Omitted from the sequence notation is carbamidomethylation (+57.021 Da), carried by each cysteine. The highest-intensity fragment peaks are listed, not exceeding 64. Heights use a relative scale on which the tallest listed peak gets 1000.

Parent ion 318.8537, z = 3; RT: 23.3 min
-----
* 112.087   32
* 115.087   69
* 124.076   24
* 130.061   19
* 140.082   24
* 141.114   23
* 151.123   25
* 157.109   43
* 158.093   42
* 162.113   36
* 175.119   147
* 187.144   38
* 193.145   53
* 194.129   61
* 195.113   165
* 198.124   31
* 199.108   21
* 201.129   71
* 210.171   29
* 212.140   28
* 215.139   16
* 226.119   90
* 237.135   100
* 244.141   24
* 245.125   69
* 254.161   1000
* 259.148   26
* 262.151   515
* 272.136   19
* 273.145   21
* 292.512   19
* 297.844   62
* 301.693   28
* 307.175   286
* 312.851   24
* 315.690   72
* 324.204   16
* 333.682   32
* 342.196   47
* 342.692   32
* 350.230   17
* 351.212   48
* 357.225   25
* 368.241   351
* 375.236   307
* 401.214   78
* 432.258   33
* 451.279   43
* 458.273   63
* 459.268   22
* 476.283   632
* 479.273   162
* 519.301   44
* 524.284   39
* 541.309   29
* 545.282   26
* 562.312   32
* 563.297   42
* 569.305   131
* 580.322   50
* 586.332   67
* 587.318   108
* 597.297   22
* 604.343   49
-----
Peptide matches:
1. RPPQTLSR | near certain
Chemical formula: C40H71N15O12 | Theoretical neutral mass: 953.5407 Da | Error: -1.5 ppm | From protein: Anterior gradient protein 3 (AGR3, Q8TD06) | Position in protein: 29-36
Matched peaks: y1+ +R 175.119; y2+ +S 262.151; y3+ +L 375.236; y4+ +T 476.283; y5+ +Q 604.343; b2+ +RP 254.161; b3+ +P 351.212; b4+ +Q 479.273; b5+ +T 580.322; y1-H2O+ 157.109; y1-NH3+ 158.093; y2-H2O+ 244.141; y2-NH3+ 245.125; y3-H2O+ 357.225; y4-H2O+ 458.273; y5-H2O+ 586.332; y5-NH3+ 587.318; y6-H2O++ 342.196; b2-NH3+ 237.135; b5-H2O+ 562.312; b5-NH3+ 563.297; a4+ 451.279; p-H2O+++ 312.851; TL-CO internal 187.144; PP internal 195.113; PQ-CO internal 198.124; TL internal 215.139; PQ internal 226.119; immonium R-NH3 112.087

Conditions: The biological material was derived from Homo sapiens. Proteins were digested with trypsin. Peptides were fragmented with HCD.